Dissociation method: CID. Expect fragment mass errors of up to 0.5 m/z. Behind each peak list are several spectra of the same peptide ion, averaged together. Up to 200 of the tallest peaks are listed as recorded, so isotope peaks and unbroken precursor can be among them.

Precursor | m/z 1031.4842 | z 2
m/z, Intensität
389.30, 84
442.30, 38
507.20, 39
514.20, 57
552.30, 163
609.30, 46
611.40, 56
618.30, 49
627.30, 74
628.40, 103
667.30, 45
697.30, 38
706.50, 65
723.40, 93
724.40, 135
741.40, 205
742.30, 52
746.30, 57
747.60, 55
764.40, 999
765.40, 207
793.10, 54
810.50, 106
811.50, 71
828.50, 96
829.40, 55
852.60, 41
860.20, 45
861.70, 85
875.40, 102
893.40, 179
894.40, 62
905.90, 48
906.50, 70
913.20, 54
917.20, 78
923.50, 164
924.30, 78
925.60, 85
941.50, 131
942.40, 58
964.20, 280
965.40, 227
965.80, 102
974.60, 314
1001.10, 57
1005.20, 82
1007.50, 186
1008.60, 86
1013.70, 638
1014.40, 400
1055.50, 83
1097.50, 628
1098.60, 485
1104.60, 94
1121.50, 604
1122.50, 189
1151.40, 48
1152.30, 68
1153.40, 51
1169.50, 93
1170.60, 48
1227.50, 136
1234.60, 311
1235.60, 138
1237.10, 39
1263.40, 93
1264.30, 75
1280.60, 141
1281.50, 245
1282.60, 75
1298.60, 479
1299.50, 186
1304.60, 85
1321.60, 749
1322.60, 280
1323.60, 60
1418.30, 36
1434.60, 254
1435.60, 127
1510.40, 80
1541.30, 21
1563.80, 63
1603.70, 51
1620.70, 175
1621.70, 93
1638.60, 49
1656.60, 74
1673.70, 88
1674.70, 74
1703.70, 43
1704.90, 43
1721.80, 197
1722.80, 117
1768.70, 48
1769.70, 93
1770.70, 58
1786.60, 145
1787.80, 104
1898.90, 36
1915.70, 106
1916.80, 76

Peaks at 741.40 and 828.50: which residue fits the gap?
Difference 87.10, in line with serine (S) (residue mass 87.03).

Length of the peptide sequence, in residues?
It has 18 residues.

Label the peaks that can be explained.
389.30 is y3, 552.30 is y4, 667.30 is y5, 764.40 is y6, 893.40 is y7, 1007.50 is y8, 1121.50 is y9, 1234.60 is y10, 1321.60 is y11, 1434.60 is y12, 1563.80 is y13, 1620.70 is y14, 1721.80 is y15, 861.70 is y15(2+), 974.60 is y17(2+), 442.30 is b4, 628.40 is b6, 741.40 is b7, 828.50 is b8, 941.50 is b9, 1055.50 is b10, 1169.50 is b11, 1298.60 is b12, 1673.70 is b15, 1915.70 is b17, 746.30 is y6-18, 875.40 is y7-18, 1304.60 is y11-17, 1603.70 is y14-17, 723.40 is b7-18, 724.40 is b7-17, 810.50 is b8-18, 923.50 is b9-18, 1280.60 is b12-18, 1281.50 is b12-17, 1656.60 is b15-17, 1768.70 is b16-18, 1769.70 is b16-17, 1898.90 is b17-17, 742.30 is b7 iso1, 765.40 is y6 iso1, 811.50 is b8-18 iso1, 829.40 is b8 iso1, 894.40 is y7 iso1, 942.40 is b9 iso1, 1008.60 is y8 iso1, 1122.50 is y9 iso1, 1170.60 is b11 iso1, 1235.60 is y10 iso1, 1282.60 is b12-17 iso1, 1299.50 is b12 iso1, 1322.60 is y11 iso1, 1435.60 is y12 iso1, 1621.70 is y14 iso1, 1674.70 is b15 iso1, 1722.80 is y15 iso1, 1770.70 is b16-17 iso1, 1916.80 is b17 iso1

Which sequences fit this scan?
NPETGELSLNNEPDYIEK, firm

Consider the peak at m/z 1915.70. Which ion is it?
The ion at m/z 1915.70 is b17, corresponding to the first 17 residues (NPETGELSLNNEPDYIE), charge 1+.

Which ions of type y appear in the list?
y3, y4, y5, y6, y7, y8, y9, y10, y11, y12, y13, y14, y15 and y17.

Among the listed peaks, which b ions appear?
b4, b6, b7, b8, b9, b10, b11, b12, b15 and b17.